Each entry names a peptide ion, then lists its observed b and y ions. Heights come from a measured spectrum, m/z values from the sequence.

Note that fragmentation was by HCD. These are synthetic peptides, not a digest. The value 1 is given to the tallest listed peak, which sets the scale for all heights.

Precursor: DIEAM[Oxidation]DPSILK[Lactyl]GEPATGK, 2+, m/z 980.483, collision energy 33
m/z = 147.113 | ab = 0.07 | ann = y1
m/z = 204.134 | ab = 0.15 | ann = y2
m/z = 229.118 | ab = 0.30 | ann = b2
m/z = 305.182 | ab = 0.25 | ann = y3
m/z = 358.161 | ab = 0.29 | ann = b3
m/z = 376.219 | ab = 0.04 | ann = y4
m/z = 429.198 | ab = 0.19 | ann = b4
m/z = 473.272 | ab = 1.00 | ann = y5
m/z = 576.233 | ab = 0.05 | ann = b5
m/z = 602.314 | ab = 0.08 | ann = y6
m/z = 635.356 | ab = 0.03 | ann = y12^2
m/z = 659.336 | ab = 0.53 | ann = y7
m/z = 691.260 | ab = 0.06 | ann = b6
m/z = 859.452 | ab = 0.30 | ann = y8
m/z = 972.536 | ab = 0.29 | ann = y9
m/z = 1085.620 | ab = 0.08 | ann = y10
m/z = 1172.652 | ab = 0.07 | ann = y11
m/z = 1269.705 | ab = 0.46 | ann = y12
m/z = 1301.629 | ab = 0.03 | ann = b11
m/z = 1384.732 | ab = 0.14 | ann = y13
m/z = 1531.767 | ab = 0.05 | ann = y14

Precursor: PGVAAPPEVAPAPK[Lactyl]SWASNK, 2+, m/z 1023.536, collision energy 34
m/z = 147.113 | ab = 0.67 | ann = y1
m/z = 155.081 | ab = 0.45 | ann = b2
m/z = 254.150 | ab = 0.64 | ann = b3
m/z = 261.156 | ab = 0.39 | ann = y2
m/z = 325.187 | ab = 0.68 | ann = b4
m/z = 348.188 | ab = 0.41 | ann = y3
m/z = 396.224 | ab = 0.56 | ann = b5
m/z = 692.336 | ab = 0.41 | ann = y6
m/z = 825.928 | ab = 0.61 | ann = y15^2
m/z = 989.505 | ab = 0.59 | ann = y8
m/z = 1157.595 | ab = 1.00 | ann = y10
m/z = 1456.743 | ab = 0.46 | ann = y13
m/z = 1650.849 | ab = 0.62 | ann = y15

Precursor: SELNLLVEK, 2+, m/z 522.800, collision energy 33
m/z = 147.113 | ab = 0.19 | ann = y1
m/z = 217.082 | ab = 1.00 | ann = b2
m/z = 276.155 | ab = 0.26 | ann = y2
m/z = 301.200 | ab = 0.02 | ann = y5^2
m/z = 330.166 | ab = 0.07 | ann = b3
m/z = 375.224 | ab = 0.40 | ann = y3
m/z = 414.763 | ab = 0.01 | ann = y7^2
m/z = 444.209 | ab = 0.04 | ann = b4
m/z = 488.308 | ab = 0.34 | ann = y4
m/z = 557.293 | ab = 0.04 | ann = b5
m/z = 601.392 | ab = 0.46 | ann = y5
m/z = 715.435 | ab = 0.63 | ann = y6
m/z = 828.519 | ab = 0.87 | ann = y7
m/z = 957.562 | ab = 0.03 | ann = y8

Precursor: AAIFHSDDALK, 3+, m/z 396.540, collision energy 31
m/z = 143.081 | ab = 0.55 | ann = b2
m/z = 147.113 | ab = 0.69 | ann = y1
m/z = 256.166 | ab = 0.05 | ann = b3
m/z = 260.197 | ab = 0.12 | ann = y2
m/z = 324.664 | ab = 0.01 | ann = y6^2
m/z = 331.234 | ab = 0.21 | ann = y3
m/z = 371.680 | ab = 0.03 | ann = b7^2
m/z = 393.193 | ab = 1.00 | ann = y7^2
m/z = 429.193 | ab = 0.02 | ann = b8^2
m/z = 446.261 | ab = 0.08 | ann = y4
m/z = 466.727 | ab = 0.65 | ann = y8^2
m/z = 523.269 | ab = 0.49 | ann = y9^2
m/z = 558.788 | ab = 0.49 | ann = y10^2
m/z = 561.288 | ab = 0.06 | ann = y5
m/z = 648.320 | ab = 0.49 | ann = y6
m/z = 785.379 | ab = 0.35 | ann = y7
m/z = 857.379 | ab = 0.09 | ann = b8
m/z = 928.416 | ab = 0.01 | ann = b9
m/z = 932.447 | ab = 0.17 | ann = y8

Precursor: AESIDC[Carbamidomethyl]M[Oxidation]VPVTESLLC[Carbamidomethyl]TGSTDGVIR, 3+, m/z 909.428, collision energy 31
m/z = 175.119 | ab = 0.88 | ann = y1
m/z = 201.087 | ab = 0.12 | ann = b2
m/z = 280.164 | ab = 0.24 | ann = y5^2
m/z = 288.119 | ab = 0.22 | ann = b3
m/z = 288.203 | ab = 0.44 | ann = y2
m/z = 374.203 | ab = 0.02 | ann = y7^2
m/z = 401.203 | ab = 0.05 | ann = b4
m/z = 444.293 | ab = 0.61 | ann = y4
m/z = 453.238 | ab = 0.11 | ann = y9^2
m/z = 516.230 | ab = 0.33 | ann = b5
m/z = 559.320 | ab = 0.26 | ann = y5
m/z = 660.367 | ab = 0.02 | ann = y6
m/z = 676.261 | ab = 0.03 | ann = b6
m/z = 747.400 | ab = 0.55 | ann = y7
m/z = 804.421 | ab = 0.69 | ann = y8
m/z = 902.959 | ab = 0.04 | ann = y17^2
m/z = 905.469 | ab = 1.00 | ann = y9
m/z = 1026.011 | ab = 0.01 | ann = y19^2
m/z = 1065.499 | ab = 0.06 | ann = y10
m/z = 1118.486 | ab = 0.02 | ann = b10
m/z = 1163.540 | ab = 0.06 | ann = y21^2
m/z = 1263.598 | ab = 0.14 | ann = y23^2
m/z = 1291.667 | ab = 0.03 | ann = y12
m/z = 1804.911 | ab = 0.07 | ann = y17

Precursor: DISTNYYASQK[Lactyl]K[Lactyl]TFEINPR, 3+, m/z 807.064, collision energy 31
m/z = 175.119 | ab = 1.00 | ann = y1
m/z = 229.118 | ab = 0.62 | ann = b2
m/z = 272.172 | ab = 0.65 | ann = y2
m/z = 316.150 | ab = 0.34 | ann = b3
m/z = 386.215 | ab = 0.22 | ann = y3
m/z = 417.198 | ab = 0.05 | ann = b4
m/z = 499.299 | ab = 0.22 | ann = y4
m/z = 531.241 | ab = 0.06 | ann = b5
m/z = 628.341 | ab = 0.39 | ann = y5
m/z = 694.304 | ab = 0.04 | ann = b6
m/z = 702.878 | ab = 0.09 | ann = y10^2
m/z = 775.410 | ab = 0.26 | ann = y6
m/z = 857.368 | ab = 0.27 | ann = b7
m/z = 863.444 | ab = 0.08 | ann = y13^2
m/z = 876.457 | ab = 0.75 | ann = y7
m/z = 960.947 | ab = 0.07 | ann = b15^2
m/z = 1076.573 | ab = 0.34 | ann = y8
m/z = 1143.495 | ab = 0.04 | ann = b10
m/z = 1152.579 | ab = 0.04 | ann = y18^2
m/z = 1276.690 | ab = 0.02 | ann = y9
m/z = 1491.780 | ab = 0.11 | ann = y11
m/z = 1562.817 | ab = 0.05 | ann = y12
m/z = 1725.881 | ab = 0.16 | ann = y13